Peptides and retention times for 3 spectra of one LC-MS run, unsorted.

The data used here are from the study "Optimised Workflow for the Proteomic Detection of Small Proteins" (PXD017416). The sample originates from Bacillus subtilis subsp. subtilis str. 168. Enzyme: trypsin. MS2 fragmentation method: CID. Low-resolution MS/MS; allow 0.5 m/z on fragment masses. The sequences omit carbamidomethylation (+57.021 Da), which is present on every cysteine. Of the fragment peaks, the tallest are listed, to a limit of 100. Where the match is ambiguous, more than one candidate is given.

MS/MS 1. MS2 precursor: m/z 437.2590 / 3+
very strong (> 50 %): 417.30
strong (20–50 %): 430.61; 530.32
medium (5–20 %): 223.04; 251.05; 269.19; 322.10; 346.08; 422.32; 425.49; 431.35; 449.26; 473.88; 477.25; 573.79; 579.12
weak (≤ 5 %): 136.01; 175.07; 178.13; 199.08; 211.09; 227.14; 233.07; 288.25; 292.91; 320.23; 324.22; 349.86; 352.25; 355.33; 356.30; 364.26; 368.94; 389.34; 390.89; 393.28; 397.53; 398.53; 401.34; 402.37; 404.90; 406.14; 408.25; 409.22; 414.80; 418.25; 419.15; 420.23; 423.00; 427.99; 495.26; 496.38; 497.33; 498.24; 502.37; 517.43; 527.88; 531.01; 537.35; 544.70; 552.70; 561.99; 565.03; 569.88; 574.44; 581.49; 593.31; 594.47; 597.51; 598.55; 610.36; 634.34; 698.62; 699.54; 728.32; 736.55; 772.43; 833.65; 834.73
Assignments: 502.37: y_4 | 320.23: y_5^2 | 833.65: y_7 | 417.30: y_7^2 | 473.88: y_8^2 | 530.32: y_9^2 | 573.79: y_10^2 | 251.05: b_2 | 364.26: b_3 | 477.25: b_4 | 346.08: b_3-H2O | 223.04: a_2 | 834.73: y_7+i
Match: YSLIPPHLTLR (99%)
Recorded at 89.1 min

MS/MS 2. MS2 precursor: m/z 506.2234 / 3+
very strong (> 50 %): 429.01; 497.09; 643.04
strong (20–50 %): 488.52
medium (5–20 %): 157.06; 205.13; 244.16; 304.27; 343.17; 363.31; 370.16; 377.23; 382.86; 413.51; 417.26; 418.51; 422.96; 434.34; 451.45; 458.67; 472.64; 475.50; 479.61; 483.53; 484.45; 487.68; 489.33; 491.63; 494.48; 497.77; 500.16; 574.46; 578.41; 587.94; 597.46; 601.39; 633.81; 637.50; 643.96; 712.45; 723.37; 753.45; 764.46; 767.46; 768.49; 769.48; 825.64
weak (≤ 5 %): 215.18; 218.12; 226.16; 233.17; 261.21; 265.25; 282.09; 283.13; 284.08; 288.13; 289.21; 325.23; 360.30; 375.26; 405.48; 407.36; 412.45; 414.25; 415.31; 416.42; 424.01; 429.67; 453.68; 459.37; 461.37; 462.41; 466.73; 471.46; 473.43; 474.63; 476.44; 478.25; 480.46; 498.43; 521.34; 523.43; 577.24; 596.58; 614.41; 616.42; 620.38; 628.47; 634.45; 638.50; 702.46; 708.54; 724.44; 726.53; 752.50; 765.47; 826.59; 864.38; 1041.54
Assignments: 244.16: y_2 | 601.39: y_5 | 764.46: y_6 | 574.46: y_9^2 | 643.04: y_10^2 | 429.01: y_10^3 | 233.17: b_2 | 370.16: b_3 | 616.42: b_5 | 753.45: b_6 | 587.94: b_9^2 | 637.50: b_10^2 | 472.64: y_11^3 or y_4 | 765.47: y_6+i
Match: TMHMDHYEEVPK (99%)
Recorded at 33.8 min

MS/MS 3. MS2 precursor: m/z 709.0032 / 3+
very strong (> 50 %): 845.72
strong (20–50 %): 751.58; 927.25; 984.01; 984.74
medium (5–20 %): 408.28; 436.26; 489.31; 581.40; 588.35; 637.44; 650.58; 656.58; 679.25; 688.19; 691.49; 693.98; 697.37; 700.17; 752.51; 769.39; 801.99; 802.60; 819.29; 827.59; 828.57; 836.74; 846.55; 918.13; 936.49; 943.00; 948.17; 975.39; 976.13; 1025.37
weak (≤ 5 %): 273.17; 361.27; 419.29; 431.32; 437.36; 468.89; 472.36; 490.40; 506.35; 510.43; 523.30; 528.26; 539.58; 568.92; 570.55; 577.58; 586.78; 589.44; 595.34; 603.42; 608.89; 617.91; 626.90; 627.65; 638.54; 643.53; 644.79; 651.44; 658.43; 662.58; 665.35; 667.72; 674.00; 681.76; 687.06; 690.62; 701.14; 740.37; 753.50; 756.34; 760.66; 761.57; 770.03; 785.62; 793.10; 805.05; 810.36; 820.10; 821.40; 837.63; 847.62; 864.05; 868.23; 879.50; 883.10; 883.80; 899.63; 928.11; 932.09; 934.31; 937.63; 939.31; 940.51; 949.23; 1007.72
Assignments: 361.27: y_3 | 489.31: y_4 | 588.35: y_5 | 879.50: y_7 | 936.49: y_8 | 693.98: y_12^2 | 751.58: y_13^2 | 801.99: y_14^2 | 845.72: y_15^2 | 927.25: y_16^2 | 984.01: y_17^2 | 656.58: y_17^3 | 273.17: b_3 | 436.26: b_4 | 523.30: b_5 | 688.19: b_13^2 | 769.39: b_14^2 | 819.29: b_15^2 | 437.36: b_4+i | 490.40: y_4+i | 589.44: y_5+i | 937.63: y_8+i
Match: SANYSTDLHSLGQYVQEGR (99%)
Recorded at 82.3 min